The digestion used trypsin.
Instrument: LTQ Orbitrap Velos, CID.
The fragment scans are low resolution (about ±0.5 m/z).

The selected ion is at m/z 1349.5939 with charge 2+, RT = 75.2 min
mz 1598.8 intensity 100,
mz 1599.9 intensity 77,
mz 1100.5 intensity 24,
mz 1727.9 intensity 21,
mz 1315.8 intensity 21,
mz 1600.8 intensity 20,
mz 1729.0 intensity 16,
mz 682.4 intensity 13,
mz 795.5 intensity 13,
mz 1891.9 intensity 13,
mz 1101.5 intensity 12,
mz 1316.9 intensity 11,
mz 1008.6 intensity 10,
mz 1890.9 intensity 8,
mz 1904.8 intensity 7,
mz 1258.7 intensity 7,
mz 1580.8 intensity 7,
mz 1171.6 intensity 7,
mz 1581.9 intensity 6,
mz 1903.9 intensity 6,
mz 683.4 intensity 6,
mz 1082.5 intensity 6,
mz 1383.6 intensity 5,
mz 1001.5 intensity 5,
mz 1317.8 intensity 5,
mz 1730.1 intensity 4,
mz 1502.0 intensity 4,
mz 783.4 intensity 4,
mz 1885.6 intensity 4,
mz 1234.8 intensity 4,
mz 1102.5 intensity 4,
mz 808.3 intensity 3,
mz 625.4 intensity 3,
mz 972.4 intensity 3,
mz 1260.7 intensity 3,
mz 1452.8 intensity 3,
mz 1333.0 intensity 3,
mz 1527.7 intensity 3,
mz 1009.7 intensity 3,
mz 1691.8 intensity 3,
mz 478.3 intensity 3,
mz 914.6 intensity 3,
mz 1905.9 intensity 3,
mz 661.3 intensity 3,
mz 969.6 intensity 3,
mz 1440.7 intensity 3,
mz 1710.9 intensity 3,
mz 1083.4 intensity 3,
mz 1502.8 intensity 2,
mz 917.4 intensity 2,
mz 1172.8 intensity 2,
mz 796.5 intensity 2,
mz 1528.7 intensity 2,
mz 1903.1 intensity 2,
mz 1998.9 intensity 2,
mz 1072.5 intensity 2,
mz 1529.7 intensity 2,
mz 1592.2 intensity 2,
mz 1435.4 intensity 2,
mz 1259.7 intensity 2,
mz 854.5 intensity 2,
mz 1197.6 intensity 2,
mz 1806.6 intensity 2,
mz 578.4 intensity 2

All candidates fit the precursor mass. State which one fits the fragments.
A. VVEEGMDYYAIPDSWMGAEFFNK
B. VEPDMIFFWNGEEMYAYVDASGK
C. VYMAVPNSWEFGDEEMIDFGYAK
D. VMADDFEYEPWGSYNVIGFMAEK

D = VMADDFEYEPWGSYNVIGFMAEK. The number of matched b and y ions is 1 for A, 0 for B, 4 for C and 20 for D.

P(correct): 0.99
Fragment annotation: {"y4": 478.3, "y5": 625.4, "y6": 682.4, "y7": 795.5, "y9": 1008.6, "y10": 1171.6, "y11": 1258.7, "y12": 1315.8, "y14": 1598.8, "y15": 1727.9, "y16": 1890.9, "y21²⁺": 1234.8, "b7": 808.3, "b9": 1100.5, "b10": 1197.6, "b11": 1383.6, "b12": 1440.7, "b13": 1527.7, "b16": 1903.9, "y14-H2O": 1580.8, "y15-NH3": 1710.9, "y17-H2O²⁺": 1001.5, "b6-H2O": 661.3, "b9-H2O": 1082.5, "b17-H2O": 1998.9, "a9": 1072.5, "y6 isotope": 683.4, "y7 isotope": 796.5, "y9 isotope": 1009.7, "b9-H2O isotope": 1083.4, "b9 isotope": 1101.5, "y10 isotope": 1172.8, "y11 isotope": 1259.7, "y12 isotope": 1316.9, "b13 isotope": 1528.7, "y14 isotope": 1599.9, "y15 isotope": 1729.0, "b16 isotope": 1904.8}